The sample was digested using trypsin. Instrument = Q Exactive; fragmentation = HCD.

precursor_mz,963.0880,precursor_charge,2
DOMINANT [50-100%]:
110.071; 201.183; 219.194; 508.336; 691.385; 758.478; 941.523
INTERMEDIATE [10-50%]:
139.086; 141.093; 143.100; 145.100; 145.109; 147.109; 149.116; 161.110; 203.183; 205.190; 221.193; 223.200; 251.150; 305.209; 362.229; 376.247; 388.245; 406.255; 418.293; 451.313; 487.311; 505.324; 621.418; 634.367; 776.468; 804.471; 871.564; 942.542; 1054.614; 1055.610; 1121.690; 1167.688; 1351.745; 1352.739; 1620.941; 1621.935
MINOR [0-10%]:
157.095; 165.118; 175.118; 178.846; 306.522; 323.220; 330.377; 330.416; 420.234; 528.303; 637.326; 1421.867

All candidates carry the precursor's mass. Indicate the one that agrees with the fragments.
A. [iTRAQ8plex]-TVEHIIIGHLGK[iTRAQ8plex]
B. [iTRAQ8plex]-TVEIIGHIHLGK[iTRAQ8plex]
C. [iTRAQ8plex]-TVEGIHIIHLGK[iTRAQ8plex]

Option: C; peptide: [iTRAQ8plex]-TVEGIHIIHLGK[iTRAQ8plex]. Count the b and y ions that match: 8 for A, 10 for B and 14 for C.

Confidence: 0.99
Peak assignments: 110.071 -> immonium H | 251.150 -> int. IH | 305.209 -> whole tag | 406.255 -> b1 | 451.313 -> y1 | 487.311 -> b2-H2O | 505.324 -> b2 | 508.336 -> y2 | 621.418 -> y3 | 634.367 -> b3 | 691.385 -> b4 | 758.478 -> y4 | 804.471 -> b5 | 871.564 -> y5 | 941.523 -> b6 | 1054.614 -> b7 | 1121.690 -> y7 | 1167.688 -> b8